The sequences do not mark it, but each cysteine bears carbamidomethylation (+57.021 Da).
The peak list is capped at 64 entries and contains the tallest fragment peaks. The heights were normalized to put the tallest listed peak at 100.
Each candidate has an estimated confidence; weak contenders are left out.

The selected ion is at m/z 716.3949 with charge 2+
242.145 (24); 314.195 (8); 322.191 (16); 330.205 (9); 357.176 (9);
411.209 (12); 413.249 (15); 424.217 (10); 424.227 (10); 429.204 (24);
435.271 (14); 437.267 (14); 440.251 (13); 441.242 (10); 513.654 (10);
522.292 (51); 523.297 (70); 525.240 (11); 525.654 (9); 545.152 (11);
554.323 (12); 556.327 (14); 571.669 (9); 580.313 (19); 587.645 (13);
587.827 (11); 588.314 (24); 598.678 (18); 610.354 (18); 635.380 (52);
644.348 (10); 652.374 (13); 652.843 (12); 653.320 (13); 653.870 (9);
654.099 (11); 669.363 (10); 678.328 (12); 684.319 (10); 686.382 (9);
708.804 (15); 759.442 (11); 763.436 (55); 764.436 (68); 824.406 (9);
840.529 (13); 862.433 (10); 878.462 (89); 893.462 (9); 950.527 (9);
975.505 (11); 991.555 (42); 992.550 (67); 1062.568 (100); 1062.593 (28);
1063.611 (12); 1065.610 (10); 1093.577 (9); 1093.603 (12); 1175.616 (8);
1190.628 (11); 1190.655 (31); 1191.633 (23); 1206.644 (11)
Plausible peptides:
#1 GALQAIDQLSLFR: 0.99
Mods: none
Molecular formula: C64H106N18O19
Calculated monoisotopic mass: 1430.7882 Da
Cleavages seen: 9 of 12
Precursor neutral mass: 1430.775 Da
Order not fixed by the main ion series: G1-A2, L9-S10, F12-R13
Fragment annotation:
y2 +FR 322.191
y3 +L 435.271
y5 +LS 635.380
y6 +Q 763.436
y7 +D 878.462
y8 +I 991.555
y9 +A 1062.593
y10 +Q 1190.655
y11++ +L 652.374
b5 441.242
b6 +I 554.323
b7 +D 669.363
y9-NH3++ 523.297
b5-NH3 424.217
b9-NH3 893.462
b11-NH3 1093.577
a5 413.249
int(IDQ) 357.176

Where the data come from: Sample conditions: organism: Macaca fascicularis; material: sperm. Peptides were produced with trypsin as the protease. Source instrument: timsTOF Pro.